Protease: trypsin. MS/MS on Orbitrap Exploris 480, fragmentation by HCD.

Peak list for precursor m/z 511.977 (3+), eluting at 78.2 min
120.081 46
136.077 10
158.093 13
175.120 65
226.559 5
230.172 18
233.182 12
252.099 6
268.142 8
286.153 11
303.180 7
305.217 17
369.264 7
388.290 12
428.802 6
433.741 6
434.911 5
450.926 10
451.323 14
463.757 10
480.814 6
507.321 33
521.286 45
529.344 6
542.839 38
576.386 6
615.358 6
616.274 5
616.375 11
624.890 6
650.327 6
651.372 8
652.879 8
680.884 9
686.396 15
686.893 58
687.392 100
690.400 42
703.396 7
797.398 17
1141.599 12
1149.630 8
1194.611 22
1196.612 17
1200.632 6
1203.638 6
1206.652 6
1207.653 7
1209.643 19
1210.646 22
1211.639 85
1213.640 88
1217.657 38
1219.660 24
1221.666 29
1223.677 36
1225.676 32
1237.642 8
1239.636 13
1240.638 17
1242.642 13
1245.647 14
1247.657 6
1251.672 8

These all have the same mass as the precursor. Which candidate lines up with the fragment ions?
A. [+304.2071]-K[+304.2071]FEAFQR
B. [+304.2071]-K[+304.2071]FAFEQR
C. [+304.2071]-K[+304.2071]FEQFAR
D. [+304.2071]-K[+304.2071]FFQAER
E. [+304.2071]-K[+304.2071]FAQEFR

(A)
Matched b and y fragment ions: 9 for A, 6 for B, 6 for C, 4 for D and 4 for E.

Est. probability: 0.99
Ion assignments:
m/z 120.081: F immonium
m/z 158.093: y(1)-NH3+
m/z 175.120: y(1)+
m/z 286.153: y(2)-NH3+
m/z 303.180: y(2)+
m/z 305.217: intact tag
m/z 369.264: b(1)++
m/z 507.321: b(3)++
m/z 521.286: y(4)+
m/z 542.839: b(4)++
m/z 616.375: b(5)++
m/z 650.327: y(5)+
m/z 797.398: y(6)+